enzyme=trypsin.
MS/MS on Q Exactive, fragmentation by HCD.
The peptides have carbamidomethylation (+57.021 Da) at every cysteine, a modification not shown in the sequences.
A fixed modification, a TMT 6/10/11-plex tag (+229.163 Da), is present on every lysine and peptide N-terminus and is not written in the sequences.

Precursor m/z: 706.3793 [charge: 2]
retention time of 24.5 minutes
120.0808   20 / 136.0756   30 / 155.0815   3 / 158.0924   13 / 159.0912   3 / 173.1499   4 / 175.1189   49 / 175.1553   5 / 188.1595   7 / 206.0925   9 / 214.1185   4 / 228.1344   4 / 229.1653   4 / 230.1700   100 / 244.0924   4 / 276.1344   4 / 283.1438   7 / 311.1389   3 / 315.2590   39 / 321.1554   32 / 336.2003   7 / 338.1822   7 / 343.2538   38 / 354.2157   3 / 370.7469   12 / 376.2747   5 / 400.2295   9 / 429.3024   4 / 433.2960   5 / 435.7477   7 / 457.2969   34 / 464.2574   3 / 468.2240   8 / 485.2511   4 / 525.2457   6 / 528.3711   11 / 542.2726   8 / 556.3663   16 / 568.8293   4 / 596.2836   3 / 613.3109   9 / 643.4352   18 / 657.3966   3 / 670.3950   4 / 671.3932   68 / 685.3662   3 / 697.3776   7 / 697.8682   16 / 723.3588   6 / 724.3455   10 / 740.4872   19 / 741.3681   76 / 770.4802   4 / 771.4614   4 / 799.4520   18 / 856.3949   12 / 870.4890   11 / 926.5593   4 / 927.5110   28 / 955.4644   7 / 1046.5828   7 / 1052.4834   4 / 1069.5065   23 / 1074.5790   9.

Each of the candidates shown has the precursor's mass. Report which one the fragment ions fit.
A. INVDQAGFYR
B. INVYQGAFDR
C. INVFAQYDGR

A, which is INVDQAGFYR. The number of matched b and y ions is 17 for A, 8 for B and 7 for C.

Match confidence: 99%
Identified fragments:
175.1189	y1
338.1822	y2
485.2511	y3
542.2726	y4
613.3109	y5
741.3681	y6
856.3949	y7
955.4644	y8
1069.5065	y9
343.2538	b1
457.2969	b2
556.3663	b3
671.3932	b4
799.4520	b5
870.4890	b6
927.5110	b7
1074.5790	b8
158.0924	y1-NH3
321.1554	y2-NH3
468.2240	y3-NH3
525.2457	y4-NH3
596.2836	y5-NH3
724.3455	y6-NH3
1052.4834	y9-NH3
315.2590	a1
429.3024	a2
528.3711	a3
771.4614	a5
1046.5828	a8
697.3776	p-H2O(2+)
697.8682	p-NH3(2+)
214.1185	int. NV
244.0924	int. DQ
276.1344	int. AGF
283.1438	int. FY-CO
311.1389	int. FY
120.0808	Imm-F
136.0756	Imm-Y
230.1700	cleaved tag